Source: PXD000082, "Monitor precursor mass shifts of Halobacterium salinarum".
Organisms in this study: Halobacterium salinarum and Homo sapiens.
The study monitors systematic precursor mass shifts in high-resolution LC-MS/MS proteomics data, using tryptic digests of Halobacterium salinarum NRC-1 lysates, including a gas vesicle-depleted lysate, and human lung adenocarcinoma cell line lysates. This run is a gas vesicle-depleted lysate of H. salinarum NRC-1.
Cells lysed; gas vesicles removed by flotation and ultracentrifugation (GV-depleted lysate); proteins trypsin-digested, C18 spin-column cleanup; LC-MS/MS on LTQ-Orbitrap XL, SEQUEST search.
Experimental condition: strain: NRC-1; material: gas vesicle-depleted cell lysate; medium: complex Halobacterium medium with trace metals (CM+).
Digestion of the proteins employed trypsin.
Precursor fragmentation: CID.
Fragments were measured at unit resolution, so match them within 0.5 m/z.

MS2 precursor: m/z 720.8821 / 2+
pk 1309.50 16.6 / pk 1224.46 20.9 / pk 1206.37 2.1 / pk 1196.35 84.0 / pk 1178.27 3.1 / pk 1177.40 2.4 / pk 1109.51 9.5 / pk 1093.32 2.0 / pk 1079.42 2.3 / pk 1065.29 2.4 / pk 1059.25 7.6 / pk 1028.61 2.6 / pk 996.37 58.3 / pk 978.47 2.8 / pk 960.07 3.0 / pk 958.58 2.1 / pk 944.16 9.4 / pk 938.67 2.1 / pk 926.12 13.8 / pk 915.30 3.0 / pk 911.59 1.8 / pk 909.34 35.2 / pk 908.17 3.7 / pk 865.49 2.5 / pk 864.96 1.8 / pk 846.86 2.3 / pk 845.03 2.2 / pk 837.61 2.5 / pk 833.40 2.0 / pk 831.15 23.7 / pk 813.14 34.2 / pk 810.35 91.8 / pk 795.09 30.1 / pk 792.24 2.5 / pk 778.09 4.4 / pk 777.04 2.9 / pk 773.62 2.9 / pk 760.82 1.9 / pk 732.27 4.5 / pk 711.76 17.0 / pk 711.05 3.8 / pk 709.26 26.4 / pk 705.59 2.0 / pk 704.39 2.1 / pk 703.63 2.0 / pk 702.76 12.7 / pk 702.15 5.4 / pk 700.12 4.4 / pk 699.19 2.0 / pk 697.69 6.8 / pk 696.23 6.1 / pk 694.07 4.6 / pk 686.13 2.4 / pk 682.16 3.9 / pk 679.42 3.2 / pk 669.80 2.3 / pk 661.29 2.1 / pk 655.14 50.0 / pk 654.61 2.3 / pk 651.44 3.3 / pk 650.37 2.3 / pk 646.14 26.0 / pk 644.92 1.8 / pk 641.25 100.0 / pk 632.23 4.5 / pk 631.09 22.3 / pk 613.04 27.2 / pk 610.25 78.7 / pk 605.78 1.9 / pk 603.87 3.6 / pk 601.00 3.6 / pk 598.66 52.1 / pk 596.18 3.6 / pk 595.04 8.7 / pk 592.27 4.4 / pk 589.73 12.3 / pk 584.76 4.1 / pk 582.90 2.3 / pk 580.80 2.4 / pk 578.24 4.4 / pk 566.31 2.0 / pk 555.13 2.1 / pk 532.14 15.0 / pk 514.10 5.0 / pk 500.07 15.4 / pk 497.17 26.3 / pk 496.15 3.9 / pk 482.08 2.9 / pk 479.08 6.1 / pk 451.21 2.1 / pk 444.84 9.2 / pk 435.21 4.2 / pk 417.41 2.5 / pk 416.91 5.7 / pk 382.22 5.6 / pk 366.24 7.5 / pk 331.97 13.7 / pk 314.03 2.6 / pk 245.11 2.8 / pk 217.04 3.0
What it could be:
  SEDLSVTVIDHIL (confidence 99%)
Mods: none | Molecular formula: C63H105N15O23 | Calculated mass: 1439.7508 Da | Mass error: -0.8 ppm | Backbone bonds with an ion: 11 of 12 | Peptide ends: one end was not made by the enzyme | Order not fixed by the main ion series: S1-E2
Fragment annotation: 245.11 y2, 382.22 y3, 497.17 y4, 610.25 y5, 709.26 y6, 810.35 y7, 909.34 y8, 996.37 y9, 1109.51 y10, 1224.46 y11, 217.04 b2, 331.97 b3, 532.14 b5, 631.09 b6, 732.27 b7, 831.15 b8, 1196.35 b11, 598.66 b11++, 1309.50 b12, 655.14 b12++, 479.08 y4-H2O, 592.27 y5-H2O, 792.24 y7-H2O, 978.47 y9-H2O, 314.03 b3-H2O, 514.10 b5-H2O, 589.73 b11-H2O++, 646.14 b12-H2O++, 613.04 b6-H2O or y11++, 711.76 precursor-H2O++, 632.23 b6 iso1